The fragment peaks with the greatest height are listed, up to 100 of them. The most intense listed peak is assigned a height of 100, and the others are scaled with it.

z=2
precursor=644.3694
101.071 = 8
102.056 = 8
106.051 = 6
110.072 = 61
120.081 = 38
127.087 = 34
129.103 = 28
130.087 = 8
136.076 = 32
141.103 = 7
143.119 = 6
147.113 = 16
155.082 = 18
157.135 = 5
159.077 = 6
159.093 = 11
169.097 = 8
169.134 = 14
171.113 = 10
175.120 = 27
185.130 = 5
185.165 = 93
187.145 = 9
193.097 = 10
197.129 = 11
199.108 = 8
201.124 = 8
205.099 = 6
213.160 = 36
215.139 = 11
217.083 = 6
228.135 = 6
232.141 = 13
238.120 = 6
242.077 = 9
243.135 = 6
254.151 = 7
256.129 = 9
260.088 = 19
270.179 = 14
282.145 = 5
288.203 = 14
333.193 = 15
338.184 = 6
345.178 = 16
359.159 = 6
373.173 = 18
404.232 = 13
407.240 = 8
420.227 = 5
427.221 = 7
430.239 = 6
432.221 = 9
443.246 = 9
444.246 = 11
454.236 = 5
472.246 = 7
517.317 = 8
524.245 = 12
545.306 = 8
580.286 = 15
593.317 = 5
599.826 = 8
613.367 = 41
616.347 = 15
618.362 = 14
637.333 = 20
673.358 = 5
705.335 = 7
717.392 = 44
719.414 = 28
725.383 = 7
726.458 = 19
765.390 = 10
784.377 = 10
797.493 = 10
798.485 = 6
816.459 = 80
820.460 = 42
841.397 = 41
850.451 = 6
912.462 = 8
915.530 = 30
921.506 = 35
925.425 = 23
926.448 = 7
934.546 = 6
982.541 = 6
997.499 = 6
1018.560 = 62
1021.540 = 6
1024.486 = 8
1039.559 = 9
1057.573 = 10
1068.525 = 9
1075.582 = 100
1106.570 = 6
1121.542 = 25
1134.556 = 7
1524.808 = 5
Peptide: VLGPTTTTLAWK, probability 0.99
Calculated monoisotopic mass: 1286.7234 Da | Precursor error: +0.6 ppm | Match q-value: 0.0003 | Species: Enterobacter cloacae | Measured neutral mass: 1286.724 Da
Annotated peaks:
y1-H2O	129.10
y1-NH3	130.09
y1	147.11
immonium W	159.09
a2	185.17
b2	213.16
internal GPT-H2O	238.12
internal GPT	256.13
b3	270.18
y2	333.19
y3	404.23
y4	517.32
y5	618.36
y6	719.41
y7	820.46
y8	921.51
y9	1018.56
y10-H2O	1057.57
y10	1075.58

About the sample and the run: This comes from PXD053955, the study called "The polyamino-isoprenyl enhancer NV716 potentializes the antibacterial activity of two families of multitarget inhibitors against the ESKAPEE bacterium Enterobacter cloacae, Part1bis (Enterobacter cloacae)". The sample analysed here came from Enterobacter cloacae. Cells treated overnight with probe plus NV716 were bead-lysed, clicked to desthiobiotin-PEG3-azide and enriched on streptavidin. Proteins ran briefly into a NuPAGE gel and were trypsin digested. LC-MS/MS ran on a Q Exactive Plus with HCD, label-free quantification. Recorded for this sample: strain: ATCC 23355; material: cell lysate; extract: streptavidin enrichment of click-labelled proteins. Proteolysis: trypsin. The peptides were measured on Q Exactive Plus. Where isotope peaks gave a fragment's charge, it was converted to its singly charged m/z.